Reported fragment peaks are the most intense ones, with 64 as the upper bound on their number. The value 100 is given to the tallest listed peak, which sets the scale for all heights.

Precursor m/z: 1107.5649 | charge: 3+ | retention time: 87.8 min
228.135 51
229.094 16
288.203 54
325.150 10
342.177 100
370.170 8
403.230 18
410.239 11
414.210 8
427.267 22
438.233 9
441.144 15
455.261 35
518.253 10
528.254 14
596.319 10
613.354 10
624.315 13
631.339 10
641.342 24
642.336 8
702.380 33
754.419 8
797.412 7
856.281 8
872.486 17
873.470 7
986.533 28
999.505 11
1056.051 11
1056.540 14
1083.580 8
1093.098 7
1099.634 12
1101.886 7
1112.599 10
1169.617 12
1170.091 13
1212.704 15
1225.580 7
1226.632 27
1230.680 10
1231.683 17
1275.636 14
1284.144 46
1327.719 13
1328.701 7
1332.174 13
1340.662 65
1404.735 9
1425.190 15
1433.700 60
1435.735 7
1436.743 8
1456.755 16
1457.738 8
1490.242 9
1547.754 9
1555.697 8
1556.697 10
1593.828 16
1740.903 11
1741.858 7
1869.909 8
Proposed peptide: INNLWLDNNLLQEFHEDLLNGIAIDDLR
Confidence in the match: secure, 99%
Monoisotopic mass: 3319.6837 Da | Explained intensity: 78% | Bonds covered: 23 of 27 | Protein: Uncharacterized protein (PSYICH_LOCUS15751, A0A9P0GH83) | Position in protein: 248-275 | Species: Psylliodes chrysocephalus | Precursor neutral mass: 3319.673 Da
Assigned peaks: 228.135 [b2], 229.094 [NN internal], 288.203 [y2], 325.150 [b3-NH3], 342.177 [b3], 403.230 [y3], 427.267 [a4], 438.233 [b4-NH3], 455.261 [b4], 518.253 [y4], 528.254 [NNLW internal], 624.315 [b5-NH3], 631.339 [y5], 641.342 [b5], 702.380 [y6], 754.419 [b6], 797.412 [y14^2], 872.486 [y8], 986.533 [y9], 999.505 [y17^2], 1056.051 [y18^2], 1101.886 [parent-NH3^3], 1112.599 [y19^2], 1169.617 [y20^2], 1212.704 [y11], 1226.632 [y21^2], 1275.636 [y22-NH3^2], 1284.144 [y22^2], 1327.719 [y12], 1332.174 [y23-NH3^2], 1340.662 [y23^2], 1425.190 [y24-NH3^2], 1433.700 [y24^2], 1456.755 [y13], 1490.242 [y25^2], 1593.828 [y14], 1740.903 [y15], 1869.909 [y16]

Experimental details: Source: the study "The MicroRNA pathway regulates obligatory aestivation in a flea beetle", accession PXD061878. Sample source (organism): Psylliodes chrysocephalus. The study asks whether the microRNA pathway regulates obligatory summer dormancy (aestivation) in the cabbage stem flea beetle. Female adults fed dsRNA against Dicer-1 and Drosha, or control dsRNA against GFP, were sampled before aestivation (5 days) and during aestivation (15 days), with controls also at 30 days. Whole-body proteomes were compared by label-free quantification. Experimental condition: material: whole body, adult females (pool of 4). Cleavage enzyme: trypsin. Instrument = Q Exactive; fragmentation = HCD.